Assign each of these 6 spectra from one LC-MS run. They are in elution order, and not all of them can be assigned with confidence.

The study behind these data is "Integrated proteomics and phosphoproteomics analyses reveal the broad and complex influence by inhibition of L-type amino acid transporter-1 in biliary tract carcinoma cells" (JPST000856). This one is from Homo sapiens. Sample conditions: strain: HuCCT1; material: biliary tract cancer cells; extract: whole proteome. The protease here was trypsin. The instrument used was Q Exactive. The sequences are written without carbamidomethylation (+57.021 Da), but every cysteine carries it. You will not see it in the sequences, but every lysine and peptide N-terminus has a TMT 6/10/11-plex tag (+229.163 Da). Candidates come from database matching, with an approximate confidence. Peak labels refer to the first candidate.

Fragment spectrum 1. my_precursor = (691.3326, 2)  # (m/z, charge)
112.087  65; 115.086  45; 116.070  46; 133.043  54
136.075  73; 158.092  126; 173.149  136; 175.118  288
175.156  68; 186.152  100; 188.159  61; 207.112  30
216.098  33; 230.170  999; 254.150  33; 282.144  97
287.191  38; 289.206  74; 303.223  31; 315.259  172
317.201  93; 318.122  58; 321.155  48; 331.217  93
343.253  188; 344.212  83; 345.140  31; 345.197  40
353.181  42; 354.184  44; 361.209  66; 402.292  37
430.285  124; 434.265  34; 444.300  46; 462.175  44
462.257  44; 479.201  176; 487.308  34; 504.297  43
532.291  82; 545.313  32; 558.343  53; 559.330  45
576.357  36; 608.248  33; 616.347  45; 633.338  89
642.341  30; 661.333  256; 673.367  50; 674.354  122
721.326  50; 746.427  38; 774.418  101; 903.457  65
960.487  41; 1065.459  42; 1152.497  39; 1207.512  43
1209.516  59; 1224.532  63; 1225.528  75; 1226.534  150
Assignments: y1 (175.12), y4 (479.20), y5 (608.25), y6 (721.33), y9 (1065.46), b1 (317.20), b3 (532.29), b4 (661.33), b5 (774.42), b6 (903.46), b7 (960.49), y1-NH3 (158.09), y2-NH3 (318.12), y4-NH3 (462.18), a1 (289.21), a3 (504.30), a4 (633.34), a5 (746.43), int SQE (345.14), immonium R-NH3 (112.09), immonium C(cam) (133.04), tag ion (230.17)
Call: SSQELEGSCR - 99%
Organism: Homo sapiens

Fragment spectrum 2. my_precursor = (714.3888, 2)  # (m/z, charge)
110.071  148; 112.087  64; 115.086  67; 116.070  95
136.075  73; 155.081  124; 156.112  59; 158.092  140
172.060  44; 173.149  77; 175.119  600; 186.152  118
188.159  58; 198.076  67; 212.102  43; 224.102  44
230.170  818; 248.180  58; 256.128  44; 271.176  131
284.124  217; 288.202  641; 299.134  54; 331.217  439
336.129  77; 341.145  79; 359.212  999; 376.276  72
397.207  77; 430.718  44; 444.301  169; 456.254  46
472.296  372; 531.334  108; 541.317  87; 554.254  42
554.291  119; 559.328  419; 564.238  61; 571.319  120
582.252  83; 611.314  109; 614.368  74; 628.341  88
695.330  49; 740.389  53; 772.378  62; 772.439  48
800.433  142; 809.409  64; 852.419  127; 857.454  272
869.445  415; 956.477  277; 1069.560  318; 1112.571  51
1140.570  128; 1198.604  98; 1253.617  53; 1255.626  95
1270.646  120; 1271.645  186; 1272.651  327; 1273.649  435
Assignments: y1 (175.12), y2 (288.20), y5 (571.32), y6 (628.34), y9 (869.45), y10 (956.48), y11 (1069.56), b1 (359.21), b2 (472.30), b3 (559.33), b6 (800.43), b7 (857.45), b10 (1140.57), y1-NH3 (158.09), y2-NH3 (271.18), y4-H2O (456.25), y5-NH3 (554.29), y6-NH3 (611.31), y9-NH3 (852.42), b3-H2O (541.32), a1 (331.22), a2 (444.30), a3 (531.33), a6 (772.44), a10 (1112.57), int PG (155.08), int GPG (212.10), int PGE (284.12), int PGSG (299.13), int GPGE (341.15), int PGEI (397.21), immonium R-NH3 (112.09), tag ion (230.17)
Call: EISPGSGPGEIR - 99%
Organism: Homo sapiens

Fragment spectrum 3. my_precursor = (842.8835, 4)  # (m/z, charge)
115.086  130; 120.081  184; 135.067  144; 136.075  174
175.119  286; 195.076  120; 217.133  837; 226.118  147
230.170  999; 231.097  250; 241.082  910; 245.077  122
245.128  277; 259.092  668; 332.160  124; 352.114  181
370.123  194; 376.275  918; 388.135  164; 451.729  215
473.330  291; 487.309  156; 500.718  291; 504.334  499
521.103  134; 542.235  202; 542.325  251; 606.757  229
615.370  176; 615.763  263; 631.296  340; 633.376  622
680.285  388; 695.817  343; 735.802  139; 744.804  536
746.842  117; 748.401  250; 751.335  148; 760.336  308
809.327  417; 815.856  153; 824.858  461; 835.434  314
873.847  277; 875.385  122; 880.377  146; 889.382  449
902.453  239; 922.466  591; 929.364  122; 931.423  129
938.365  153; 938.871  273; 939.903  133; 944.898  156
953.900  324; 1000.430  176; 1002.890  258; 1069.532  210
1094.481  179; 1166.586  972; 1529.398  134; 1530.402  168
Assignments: y1 (376.28), y2 (504.33), y3 (633.38), y4 (748.40), y5 (835.43), y6 (922.47), y7 (1069.53), y8 (1166.59), b7 (1000.43), b7^2+ (500.72), b9^2+ (615.76), b10^2+ (680.29), b11^2+ (744.80), b12^2+ (809.33), b13^2+ (873.85), b14^2+ (938.37), b15^2+ (1002.89), y2-NH3 (487.31), y3-H2O (615.37), b3-H2O (542.33), b7-H3PO4 (902.45), b7-H3PO4^2+ (451.73), b8-H2O^2+ (542.24), b9-H2O^2+ (606.76), b10-H3PO4^2+ (631.30), b11-H3PO4^2+ (695.82), b11-H2O^2+ (735.80), b12-H3PO4^2+ (760.34), b13-H3PO4^2+ (824.86), b14-H3PO4^2+ (889.38), b14-H2O^2+ (929.36), b15-H3PO4^2+ (953.90), int PF-CO (217.13), int TE (231.10), int EE-H2O (241.08), int DE (245.08), int PF (245.13), int EE (259.09), int PFS (332.16), int EEE-H2O (370.12), int EEE (388.14), immonium F (120.08), tag ion (230.17), b14^2+ M+1 (938.87)
Call: RSSTS(ph)GDTEEEEEEEVVPFSSDEQK - 40%; or RSS(ph)TSGDTEEEEEEEVVPFSSDEQK - 20%; or RSST(ph)SGDTEEEEEEEVVPFSSDEQK - 15%; or RS(ph)STSGDTEEEEEEEVVPFSSDEQK - 15%
These differ only in where the modification sits.
Organism: Homo sapiens

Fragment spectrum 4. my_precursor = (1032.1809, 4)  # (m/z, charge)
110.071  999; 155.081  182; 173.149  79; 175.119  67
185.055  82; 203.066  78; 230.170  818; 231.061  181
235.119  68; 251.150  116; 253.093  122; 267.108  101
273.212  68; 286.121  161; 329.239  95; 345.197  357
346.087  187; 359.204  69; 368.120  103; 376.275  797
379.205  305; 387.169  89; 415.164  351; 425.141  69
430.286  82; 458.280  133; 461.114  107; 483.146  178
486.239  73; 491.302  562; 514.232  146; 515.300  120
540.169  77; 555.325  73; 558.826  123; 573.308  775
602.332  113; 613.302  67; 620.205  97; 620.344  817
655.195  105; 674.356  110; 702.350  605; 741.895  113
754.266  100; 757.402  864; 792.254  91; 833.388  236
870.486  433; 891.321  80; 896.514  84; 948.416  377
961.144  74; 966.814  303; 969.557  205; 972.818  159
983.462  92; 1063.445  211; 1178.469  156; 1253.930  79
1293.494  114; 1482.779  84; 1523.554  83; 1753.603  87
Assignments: y1 (376.28), y2 (491.30), y3 (620.34), y4 (757.40), y4^2+ (379.21), y5 (870.49), y6 (969.56), y11 (1482.78), y11^2+ (741.90), b1 (345.20), b2 (458.28), b3 (573.31), b4 (702.35), b5 (833.39), b6 (948.42), b7 (1063.45), b8 (1178.47), b9 (1293.49), b11 (1523.55), b13 (1753.60), b20^2+ (1253.93), y3-H2O (602.33), a2 (430.29), a4 (674.36), int PG (155.08), int DD-CO (203.07), int DD (231.06), int HP (235.12), int LH (251.15), int DH (253.09), int HE (267.11), int PGM (286.12), int DDD (346.09), int DHD (368.12), int PGME (415.16), int GDHD (425.14), int DDDD (461.11), int DHDD (483.15), int PGMEV (514.23), int PGMEVV (613.30), immonium H (110.07), tag ion (230.17)
Call: DLDEMDDDDDDDDVGDHDDDHPGMEVVLHEDK - 99%
Organism: Homo sapiens

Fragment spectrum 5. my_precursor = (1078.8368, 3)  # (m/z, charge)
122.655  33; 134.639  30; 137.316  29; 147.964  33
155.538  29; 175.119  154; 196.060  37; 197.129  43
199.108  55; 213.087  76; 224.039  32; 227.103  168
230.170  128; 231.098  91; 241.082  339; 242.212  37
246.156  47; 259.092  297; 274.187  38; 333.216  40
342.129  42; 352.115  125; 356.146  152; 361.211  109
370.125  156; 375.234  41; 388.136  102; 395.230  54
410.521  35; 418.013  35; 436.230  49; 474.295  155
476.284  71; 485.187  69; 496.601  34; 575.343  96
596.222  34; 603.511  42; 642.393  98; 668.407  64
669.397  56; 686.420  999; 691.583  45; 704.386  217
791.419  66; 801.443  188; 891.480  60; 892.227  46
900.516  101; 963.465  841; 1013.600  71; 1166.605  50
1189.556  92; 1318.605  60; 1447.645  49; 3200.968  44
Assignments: y1 (175.12), y2 (274.19), y3 (375.23), y4 (476.28), y6 (686.42), y7 (801.44), y8 (900.52), y9 (1013.60), b1 (361.21), b2 (474.30), b3 (575.34), b4 (704.39), b5 (791.42), b7 (963.47), b9 (1189.56), b10 (1318.61), b11 (1447.65), y6-H2O (668.41), y6-NH3 (669.40), a1 (333.22), int PE-CO (199.11), int DP (213.09), int PE (227.10), int TE (231.10), int EE-H2O (241.08), int EE (259.09), int DPE (342.13), int PEE (356.15), int EEE-H2O (370.13), int EEE (388.14), int PEEE (485.19), tag ion (230.17)
Call: MLTESGDPEEEEEEEEELVDPLTTVR - 99%

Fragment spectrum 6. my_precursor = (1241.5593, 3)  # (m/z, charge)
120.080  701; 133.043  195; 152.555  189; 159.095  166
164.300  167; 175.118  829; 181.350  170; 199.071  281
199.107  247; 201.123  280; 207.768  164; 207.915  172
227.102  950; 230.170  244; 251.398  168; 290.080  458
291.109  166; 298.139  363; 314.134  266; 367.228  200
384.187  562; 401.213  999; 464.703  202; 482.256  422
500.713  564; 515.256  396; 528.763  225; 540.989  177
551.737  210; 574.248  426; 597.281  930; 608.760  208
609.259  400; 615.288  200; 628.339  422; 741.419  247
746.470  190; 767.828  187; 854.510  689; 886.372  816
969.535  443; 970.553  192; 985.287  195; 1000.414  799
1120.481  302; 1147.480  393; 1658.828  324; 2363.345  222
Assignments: y1 (175.12), y3 (401.21), y4 (515.26), y5 (628.34), y6 (741.42), y7 (854.51), y8 (969.54), b1 (367.23), b2 (482.26), b3 (597.28), b6 (886.37), b7 (1000.41), b7^2+ (500.71), b8 (1147.48), b8^2+ (574.25), y3-NH3 (384.19), int PE-CO (199.11), int PE (227.10), int CE (290.08), int PEA (298.14), int SPE (314.13), immonium F (120.08), immonium C(cam) (133.04), tag ion (230.17)
Call: HDDSSDNFCEADDIQSPEAEYVDLLLNPER - 90%
Organism: Homo sapiens